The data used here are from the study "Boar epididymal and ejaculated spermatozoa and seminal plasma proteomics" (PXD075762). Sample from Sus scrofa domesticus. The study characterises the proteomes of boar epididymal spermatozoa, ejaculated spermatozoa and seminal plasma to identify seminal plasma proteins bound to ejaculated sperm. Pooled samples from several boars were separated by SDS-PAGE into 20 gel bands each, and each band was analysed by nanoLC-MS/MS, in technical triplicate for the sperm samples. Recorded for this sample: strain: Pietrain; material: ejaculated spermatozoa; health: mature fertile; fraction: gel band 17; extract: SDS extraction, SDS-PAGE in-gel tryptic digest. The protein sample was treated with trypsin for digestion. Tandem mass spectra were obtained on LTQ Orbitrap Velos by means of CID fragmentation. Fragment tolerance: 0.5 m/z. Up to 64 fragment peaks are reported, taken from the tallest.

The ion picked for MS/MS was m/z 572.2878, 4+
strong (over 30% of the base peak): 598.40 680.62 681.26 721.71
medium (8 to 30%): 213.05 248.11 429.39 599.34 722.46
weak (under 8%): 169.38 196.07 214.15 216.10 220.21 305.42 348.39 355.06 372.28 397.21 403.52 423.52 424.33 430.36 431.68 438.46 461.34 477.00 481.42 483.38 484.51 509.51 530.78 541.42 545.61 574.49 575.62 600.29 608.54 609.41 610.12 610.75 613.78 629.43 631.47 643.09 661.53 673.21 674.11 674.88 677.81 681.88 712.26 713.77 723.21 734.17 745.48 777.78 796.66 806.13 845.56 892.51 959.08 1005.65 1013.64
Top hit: SC[+57.0215]GGVLRDPPGK[+57.0215]IFNSDGPQK
Reliability: likely, 70%
Lower-ranked matches: nothing close
Fragment matches: a2 220.21 | b2 248.11 | y3 372.28 | y4 429.39 | y4 isotope 430.36 | b5 461.34 | b6 574.49 | b6 isotope 575.62 | y6 631.47 | y12++ 673.21 | y19+++ 680.62 | y13++ 721.71 | y7 745.48 | b8 845.56 | y8 892.51 | y9 1005.65